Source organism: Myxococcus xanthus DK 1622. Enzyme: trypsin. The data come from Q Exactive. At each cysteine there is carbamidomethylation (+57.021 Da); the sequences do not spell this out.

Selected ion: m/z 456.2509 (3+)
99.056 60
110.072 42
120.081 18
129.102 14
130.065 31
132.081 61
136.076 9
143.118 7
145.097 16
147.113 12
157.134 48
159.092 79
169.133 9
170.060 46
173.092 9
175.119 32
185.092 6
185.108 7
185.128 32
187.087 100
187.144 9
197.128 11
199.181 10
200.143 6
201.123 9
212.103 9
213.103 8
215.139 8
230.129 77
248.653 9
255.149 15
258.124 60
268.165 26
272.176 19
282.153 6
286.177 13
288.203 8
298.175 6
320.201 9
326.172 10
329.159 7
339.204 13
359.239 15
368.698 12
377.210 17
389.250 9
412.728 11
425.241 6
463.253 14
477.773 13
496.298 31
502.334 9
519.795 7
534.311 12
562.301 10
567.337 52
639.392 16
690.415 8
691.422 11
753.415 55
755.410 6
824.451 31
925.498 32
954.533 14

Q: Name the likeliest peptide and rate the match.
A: AWALTAWAHALR
How sure: 0.99

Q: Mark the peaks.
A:
110.07	imm H
145.10	TA-CO internal
157.13	AL-CO internal
159.09	imm W
173.09	TA internal
175.12	y1
185.13	AL internal
187.14	LT-CO internal
197.13	LT-H2O internal
215.14	LT internal
230.13	a2
248.65	y4^2
258.12	b2
268.17	ALT-H2O internal
286.18	ALT internal
288.20	y2
329.16	b3
359.24	y3
368.70	y6-NH3^2
377.21	y6^2
412.73	y7^2
463.25	y8^2
496.30	y4
519.80	y9^2
567.34	y5
753.42	y6
824.45	y7
925.50	y8

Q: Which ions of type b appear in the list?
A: b2 and b3.

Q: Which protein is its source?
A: TPR domain protein (MXAN_1948, Q1DAY7), residues 724 to 735.